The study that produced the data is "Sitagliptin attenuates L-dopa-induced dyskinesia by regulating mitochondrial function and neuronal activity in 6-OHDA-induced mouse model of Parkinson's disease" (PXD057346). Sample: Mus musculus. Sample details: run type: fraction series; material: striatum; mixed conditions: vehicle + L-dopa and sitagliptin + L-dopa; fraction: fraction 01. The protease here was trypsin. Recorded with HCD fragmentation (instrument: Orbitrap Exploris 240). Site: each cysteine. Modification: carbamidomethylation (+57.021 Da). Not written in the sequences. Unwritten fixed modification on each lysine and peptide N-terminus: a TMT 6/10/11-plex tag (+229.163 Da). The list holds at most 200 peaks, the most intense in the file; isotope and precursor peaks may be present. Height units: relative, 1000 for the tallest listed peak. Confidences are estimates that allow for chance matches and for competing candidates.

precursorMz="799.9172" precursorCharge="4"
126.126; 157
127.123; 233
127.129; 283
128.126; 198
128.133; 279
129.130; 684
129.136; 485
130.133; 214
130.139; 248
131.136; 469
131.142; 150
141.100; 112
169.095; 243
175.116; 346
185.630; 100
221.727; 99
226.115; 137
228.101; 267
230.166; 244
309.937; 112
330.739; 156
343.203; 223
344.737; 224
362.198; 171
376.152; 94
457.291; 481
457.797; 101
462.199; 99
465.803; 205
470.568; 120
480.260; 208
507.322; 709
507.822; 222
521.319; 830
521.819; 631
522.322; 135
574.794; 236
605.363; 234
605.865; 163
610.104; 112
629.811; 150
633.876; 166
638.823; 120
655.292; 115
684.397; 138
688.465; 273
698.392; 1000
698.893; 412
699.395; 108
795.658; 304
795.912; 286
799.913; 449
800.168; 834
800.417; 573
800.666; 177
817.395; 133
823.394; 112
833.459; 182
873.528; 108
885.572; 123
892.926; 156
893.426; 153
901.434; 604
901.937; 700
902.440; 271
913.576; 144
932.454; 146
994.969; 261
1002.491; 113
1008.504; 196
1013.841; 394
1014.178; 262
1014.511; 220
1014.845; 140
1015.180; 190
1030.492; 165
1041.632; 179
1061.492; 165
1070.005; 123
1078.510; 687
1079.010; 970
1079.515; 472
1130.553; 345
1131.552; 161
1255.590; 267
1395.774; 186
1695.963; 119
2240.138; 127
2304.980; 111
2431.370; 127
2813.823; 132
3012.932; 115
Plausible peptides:
1. TKPQQPAGEPATQEQPTPESRHPAR, 90%
Modified residues: only the fixed ones
Formula: C131[13C]8H224N40[15N]2O44
Error: -12.3 ppm
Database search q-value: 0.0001
Source protein: Rabphilin-3A (Rph3a, P47708)
Residues: 172-196
Taxon: Mus musculus
Neutral mass: 3195.640 Da
Explained peaks: y1 at 175.12, y3 at 343.20, y4 at 480.26, y6^2 at 362.20, y14^2 at 817.40, y16^2 at 901.43, y20^2 at 1078.51, b2 at 688.47, b2^2 at 344.74, b4 at 913.58, b4^2 at 457.29, b5 at 1041.63, b5^2 at 521.32, b7^2 at 605.36, b8^2 at 633.88, b9 at 1395.77, b9^2 at 698.39, y8-NH3 at 932.45, y10-NH3 at 1130.55, y11-NH3^2 at 629.81, y16-NH3^2 at 892.93, y20-NH3^2 at 1070.01, prec-NH3^4 at 795.66, prec^4 at 799.91, internal-PA-CO at 141.10, internal-PA at 169.10, internal-PQ at 226.12, internal-PATQEQ at 655.29, intact tag at 230.17, tag reporter at 126.13, tag reporter at 127.12, tag reporter at 127.13, tag reporter at 128.13, tag reporter at 128.13, tag reporter at 129.13, tag reporter at 129.14, tag reporter at 130.13, tag reporter at 130.14, tag reporter at 131.14, tag reporter at 131.14, b4^2 13C at 457.80, b5^2 13C at 521.82, b5^2 13C2 at 522.32, b7^2 13C at 605.87, b9^2 13C at 698.89, b9^2 13C2 at 699.40, prec-NH3^4 13C at 795.91, prec^4 13C at 800.17, prec^4 13C2 at 800.42, prec^4 13C3 at 800.67, y16-NH3^2 13C at 893.43, y16^2 13C at 901.94, y16^2 13C2 at 902.44, y20^2 13C at 1079.01, y20^2 13C2 at 1079.52, y10-NH3 13C at 1131.55